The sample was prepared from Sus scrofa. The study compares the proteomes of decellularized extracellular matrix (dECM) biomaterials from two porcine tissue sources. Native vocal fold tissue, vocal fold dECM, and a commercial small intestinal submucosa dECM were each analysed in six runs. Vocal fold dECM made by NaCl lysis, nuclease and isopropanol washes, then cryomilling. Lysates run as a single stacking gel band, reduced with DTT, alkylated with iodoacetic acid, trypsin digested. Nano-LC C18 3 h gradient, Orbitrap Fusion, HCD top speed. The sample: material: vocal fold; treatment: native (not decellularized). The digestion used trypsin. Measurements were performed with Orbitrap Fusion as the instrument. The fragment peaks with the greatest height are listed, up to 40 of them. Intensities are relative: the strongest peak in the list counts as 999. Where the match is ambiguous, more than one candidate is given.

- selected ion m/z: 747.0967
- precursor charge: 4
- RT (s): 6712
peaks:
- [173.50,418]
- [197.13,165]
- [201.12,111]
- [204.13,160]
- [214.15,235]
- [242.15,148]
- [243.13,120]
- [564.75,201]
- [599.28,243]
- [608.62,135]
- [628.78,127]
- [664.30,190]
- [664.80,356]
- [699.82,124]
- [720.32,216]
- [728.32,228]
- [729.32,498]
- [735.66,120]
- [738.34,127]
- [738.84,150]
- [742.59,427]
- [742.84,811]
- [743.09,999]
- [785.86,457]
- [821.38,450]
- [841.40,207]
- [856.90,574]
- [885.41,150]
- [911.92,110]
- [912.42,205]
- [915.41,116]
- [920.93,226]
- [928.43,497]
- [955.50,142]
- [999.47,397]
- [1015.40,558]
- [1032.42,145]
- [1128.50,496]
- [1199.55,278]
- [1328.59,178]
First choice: QLEQEKC(cm)DIQAALEEAEASLEHEEGK, confident
Mods: carboxymethylation on C7 | Formula: C123H197N33O51S | Calculated monoisotopic mass: 2984.3557 Da | Error: +0.7 ppm | Intensity explained: 89% | Cleavages seen: 16 of 25 | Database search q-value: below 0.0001 | Source protein: Myosin heavy chain 8 (MYH8, A0A8W4FM10) | Protein positions: 1529-1554 | Measured neutral mass: 2984.358 Da | Order not shown by the fragments: Q1-L2, E3-D8, H22-E24, G25-K26
Assigned peaks: 201.12 int SL; 204.13 y2; 214.15 a2; 242.15 b2; 243.13 int LE; 564.75 y10++; 599.28 y5; 628.78 b10-NH3++; 664.30 b11-NH3++; 664.80 y12++; 699.82 b12-NH3++; 720.32 y13-H2O++; 728.32 y6; 729.32 y13++; 742.59 precursor-H2O++++; 742.84 precursor-NH3++++; 743.09 precursor-NH3++++ isotope; 785.86 y14++; 821.38 y15++; 841.40 y7; 856.90 y16++; 885.41 b15-NH3++; 911.92 y17-H2O++; 912.42 y17-NH3++; 915.41 y24+++; 920.93 y17++; 928.43 y8; 999.47 y9; 1015.40 b8-NH3; 1032.42 b8; 1128.50 y10; 1199.55 y11; 1328.59 y12